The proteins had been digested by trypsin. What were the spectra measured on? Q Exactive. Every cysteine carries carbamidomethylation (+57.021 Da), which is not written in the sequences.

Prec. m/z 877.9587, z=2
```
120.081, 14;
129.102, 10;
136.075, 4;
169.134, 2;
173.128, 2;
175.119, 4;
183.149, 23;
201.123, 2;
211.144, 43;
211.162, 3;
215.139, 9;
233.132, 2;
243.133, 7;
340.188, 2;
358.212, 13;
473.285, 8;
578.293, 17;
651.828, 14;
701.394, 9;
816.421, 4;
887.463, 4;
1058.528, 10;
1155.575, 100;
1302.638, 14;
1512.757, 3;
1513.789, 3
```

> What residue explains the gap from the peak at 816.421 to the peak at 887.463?
The peaks are 71.042 apart, matching alanine (A) with residue mass 71.037.

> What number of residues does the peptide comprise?
It contains 16 residues.

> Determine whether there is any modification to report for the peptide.
None to report.

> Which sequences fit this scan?
LEPLFPGNADIDQIGR
Reliability: almost certain, 99%

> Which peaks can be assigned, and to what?
1155.575 = y11, 211.144 = internal PL, 183.149 = internal PL-CO, 578.293 = y11^2, 120.081 = imm F, 651.828 = y12^2, 1302.638 = y12, 358.212 = internal PLF, 1058.528 = y10, 215.139 = a2, 701.394 = y6, 473.285 = y4, 243.133 = b2, 887.463 = y8, 816.421 = y7, 175.119 = y1, 1512.757 = y14, 340.188 = b3